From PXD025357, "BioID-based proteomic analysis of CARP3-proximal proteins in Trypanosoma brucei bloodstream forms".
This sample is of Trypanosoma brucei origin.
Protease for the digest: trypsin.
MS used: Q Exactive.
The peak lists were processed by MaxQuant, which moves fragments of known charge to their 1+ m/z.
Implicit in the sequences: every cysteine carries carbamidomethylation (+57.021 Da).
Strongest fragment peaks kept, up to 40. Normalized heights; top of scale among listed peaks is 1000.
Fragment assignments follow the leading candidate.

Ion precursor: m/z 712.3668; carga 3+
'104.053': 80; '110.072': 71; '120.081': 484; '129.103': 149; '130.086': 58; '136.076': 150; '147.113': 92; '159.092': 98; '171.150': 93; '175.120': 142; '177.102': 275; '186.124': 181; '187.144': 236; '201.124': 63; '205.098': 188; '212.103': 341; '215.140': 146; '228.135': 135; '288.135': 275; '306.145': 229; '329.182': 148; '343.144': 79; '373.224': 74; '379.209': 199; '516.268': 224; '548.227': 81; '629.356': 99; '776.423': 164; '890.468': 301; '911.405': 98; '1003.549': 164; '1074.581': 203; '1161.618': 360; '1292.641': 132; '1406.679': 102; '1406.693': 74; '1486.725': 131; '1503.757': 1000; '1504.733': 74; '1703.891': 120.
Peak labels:
* 175.120 = y1 +R
* 379.209 = y3 +GF
* 516.268 = y4 +H
* 629.356 = y5 +L
* 776.423 = y6 +F
* 890.468 = y7 +N
* 1003.549 = y8 +L
* 1074.581 = y9 +A
* 1161.618 = y10 +S
* 1406.693 = y12 +NM
* 1503.757 = y13 +P
* 205.098 = b2 +GF
* 306.145 = b3 +T
* 1486.725 = y13-17
* 288.135 = b3-18
* 177.102 = a2
* 187.144 = internal TI-28
* 212.103 = internal PN
* 215.140 = internal TI
* 228.135 = internal IN
* 329.182 = internal TIN
* 343.144 = internal PNM
* 104.053 = immonium M
* 110.072 = immonium H
* 120.081 = immonium F
Top hit: GFTINVPNMSALNFLHGFR
Assignment confidence: 0.99
Formula: C98H147N27O25S
Precursor mass error: +0.2 ppm
Share of listed intensity explained: 79%
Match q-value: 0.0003
Source protein: Glycerol-3-phosphate acyltransferase, putative (Tb10.70.4400, Q38BT6)
Location: 414-432
Protein's organism: Trypanosoma brucei
Measured neutral mass: 2134.079 Da
Order taken from the database: G1-F2, I4-V6, N8-M9, G17-F18